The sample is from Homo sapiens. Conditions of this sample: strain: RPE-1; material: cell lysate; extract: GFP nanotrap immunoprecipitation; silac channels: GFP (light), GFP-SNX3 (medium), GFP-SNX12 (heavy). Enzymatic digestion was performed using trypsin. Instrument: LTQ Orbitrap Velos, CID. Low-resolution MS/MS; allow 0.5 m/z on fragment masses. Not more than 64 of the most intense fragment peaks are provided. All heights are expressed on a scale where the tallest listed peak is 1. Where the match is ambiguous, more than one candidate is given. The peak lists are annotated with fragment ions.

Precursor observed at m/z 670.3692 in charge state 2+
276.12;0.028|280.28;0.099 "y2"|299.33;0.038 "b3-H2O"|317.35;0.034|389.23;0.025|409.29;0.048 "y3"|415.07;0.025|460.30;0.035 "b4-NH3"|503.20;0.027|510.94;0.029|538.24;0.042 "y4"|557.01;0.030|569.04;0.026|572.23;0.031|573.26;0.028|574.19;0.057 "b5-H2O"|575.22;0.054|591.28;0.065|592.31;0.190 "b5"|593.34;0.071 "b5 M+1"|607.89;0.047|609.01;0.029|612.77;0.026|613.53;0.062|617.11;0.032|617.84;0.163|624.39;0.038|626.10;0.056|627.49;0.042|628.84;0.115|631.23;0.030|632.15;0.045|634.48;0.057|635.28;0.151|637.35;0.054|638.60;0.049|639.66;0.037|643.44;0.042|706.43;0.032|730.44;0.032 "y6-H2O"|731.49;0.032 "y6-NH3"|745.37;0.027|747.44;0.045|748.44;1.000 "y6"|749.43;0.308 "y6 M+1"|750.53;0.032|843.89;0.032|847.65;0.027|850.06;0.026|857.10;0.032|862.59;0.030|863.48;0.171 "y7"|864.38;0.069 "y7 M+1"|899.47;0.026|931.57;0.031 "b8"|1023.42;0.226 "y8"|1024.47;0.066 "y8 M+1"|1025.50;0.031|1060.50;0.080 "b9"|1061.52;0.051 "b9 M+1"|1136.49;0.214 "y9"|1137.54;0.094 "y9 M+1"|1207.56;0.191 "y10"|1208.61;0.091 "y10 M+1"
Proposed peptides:
1. K[+4.0251]ALC[+57.0215]DPLEEVR[+6.0201] (confidence 99%)
Precursor error: +2.1 ppm
Bonds covered: 8 of 10
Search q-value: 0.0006
Source protein: Stalled ribosome sensor GCN1 (GCN1, Q92616)
Residues: 2012-2022
Organism: Homo sapiens
Precursor neutral mass: 1338.724 Da
Order not shown by the fragments: P6-L7, V10-R11